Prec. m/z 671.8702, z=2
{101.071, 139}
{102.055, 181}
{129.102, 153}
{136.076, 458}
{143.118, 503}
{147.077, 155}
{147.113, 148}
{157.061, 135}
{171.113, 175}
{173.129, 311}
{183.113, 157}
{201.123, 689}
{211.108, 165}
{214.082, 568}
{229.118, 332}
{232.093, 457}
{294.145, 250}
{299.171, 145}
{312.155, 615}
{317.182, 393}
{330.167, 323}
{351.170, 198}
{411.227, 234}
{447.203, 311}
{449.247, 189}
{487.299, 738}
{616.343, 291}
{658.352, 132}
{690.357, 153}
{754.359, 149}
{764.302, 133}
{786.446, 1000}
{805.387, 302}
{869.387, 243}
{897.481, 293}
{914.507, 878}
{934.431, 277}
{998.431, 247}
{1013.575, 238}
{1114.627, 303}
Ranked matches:
  EVTVQGLEPSRK - very strong
Modified residues: none | Theoretical neutral mass: 1341.7252 Da | Matched intensity: 61% | Protein match: Tenascin-X (TNXB, P22105) | Residues whose order the peaks leave open: E1-V2, G6-L7, P9-R11
Annotation: Q immonium (101.071) | a1 (102.055) | y1-H2O (129.102) | int GL-CO (143.118) | y1 (147.113) | int GL (171.113) | a2 (201.123) | b2-H2O (211.108) | b2 (229.118) | int QGL (299.171) | b3-H2O (312.155) | b3 (330.167) | b4-H2O (411.227) | y8-NH3++ (449.247) | y4 (487.299) | y5 (616.343) | y7 (786.446) | y8-NH3 (897.481) | y8 (914.507) | y9 (1013.575) | y10 (1114.627)

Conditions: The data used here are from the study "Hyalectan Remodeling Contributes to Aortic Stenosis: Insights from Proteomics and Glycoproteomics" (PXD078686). Taxonomy: Homo sapiens. Conditions of this sample: material: aortic valve leaflet; extract: 4 M guanidine hydrochloride extract (core matrisome), deglycosylated. For digestion, trypsin was used. The measurements used Q Exactive HF as the mass spectrometer and HCD for fragmentation.